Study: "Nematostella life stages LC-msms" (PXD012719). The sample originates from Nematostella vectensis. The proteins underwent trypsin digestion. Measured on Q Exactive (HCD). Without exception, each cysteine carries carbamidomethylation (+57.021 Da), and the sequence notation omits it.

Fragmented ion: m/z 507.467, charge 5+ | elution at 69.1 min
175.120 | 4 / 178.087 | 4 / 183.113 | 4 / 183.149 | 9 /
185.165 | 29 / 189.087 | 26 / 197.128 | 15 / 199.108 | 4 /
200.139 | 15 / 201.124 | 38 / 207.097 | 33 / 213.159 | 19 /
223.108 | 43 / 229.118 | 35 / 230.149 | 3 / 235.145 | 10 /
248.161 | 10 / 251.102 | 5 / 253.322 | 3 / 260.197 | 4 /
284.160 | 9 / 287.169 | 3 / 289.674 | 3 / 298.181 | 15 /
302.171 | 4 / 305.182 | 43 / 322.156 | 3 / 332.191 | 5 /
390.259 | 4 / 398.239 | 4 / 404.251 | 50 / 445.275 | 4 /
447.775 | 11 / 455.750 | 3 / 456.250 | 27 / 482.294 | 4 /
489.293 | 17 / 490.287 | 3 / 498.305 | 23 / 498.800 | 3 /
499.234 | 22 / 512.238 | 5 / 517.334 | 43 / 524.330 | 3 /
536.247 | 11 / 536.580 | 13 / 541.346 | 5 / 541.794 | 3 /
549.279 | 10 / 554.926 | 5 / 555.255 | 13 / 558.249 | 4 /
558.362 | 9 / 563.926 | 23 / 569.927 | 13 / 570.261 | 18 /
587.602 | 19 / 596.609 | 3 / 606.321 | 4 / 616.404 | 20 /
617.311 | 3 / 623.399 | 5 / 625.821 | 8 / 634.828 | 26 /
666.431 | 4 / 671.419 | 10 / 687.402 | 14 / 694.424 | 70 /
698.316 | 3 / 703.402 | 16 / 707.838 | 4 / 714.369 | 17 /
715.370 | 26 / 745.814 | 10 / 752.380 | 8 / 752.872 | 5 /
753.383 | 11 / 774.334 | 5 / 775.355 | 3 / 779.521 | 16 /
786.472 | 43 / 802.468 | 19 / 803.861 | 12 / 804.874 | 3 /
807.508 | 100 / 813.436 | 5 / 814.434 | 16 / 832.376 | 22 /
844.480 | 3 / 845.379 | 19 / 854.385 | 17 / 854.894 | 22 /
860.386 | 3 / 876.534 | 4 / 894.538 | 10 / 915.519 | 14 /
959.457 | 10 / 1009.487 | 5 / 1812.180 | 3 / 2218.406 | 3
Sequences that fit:
#1 AKWYPEVSHHCPNTPIVLVGTK (prob. 0.90)
Monoisotopic mass: 2532.2947 Da; Bond coverage: 10 of 21; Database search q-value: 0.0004; Residues the ladder does not order: A1-K2, W3-Y4, P5-C11, P12-N13, P15-I16, T21-K22
Peak identities:
  183.113 b(2)-NH3
  200.139 b(2)
  230.149 y(2)-H2O
  248.161 y(2)
  287.169 y(3)-H2O
  305.182 y(3)
  404.251 y(4)
  517.334 y(5)
  536.247 b(13)^3
  536.580 b(13)^3 isotope
  549.279 b(4)
  569.927 b(14)^3
  570.261 b(14)^3 isotope
  616.404 y(6)
  698.316 b(11)^2
  803.861 b(13)^2
  845.379 b(14)-H2O^2
  854.385 b(14)^2
  854.894 b(14)^2 isotope
  959.457 b(16)^2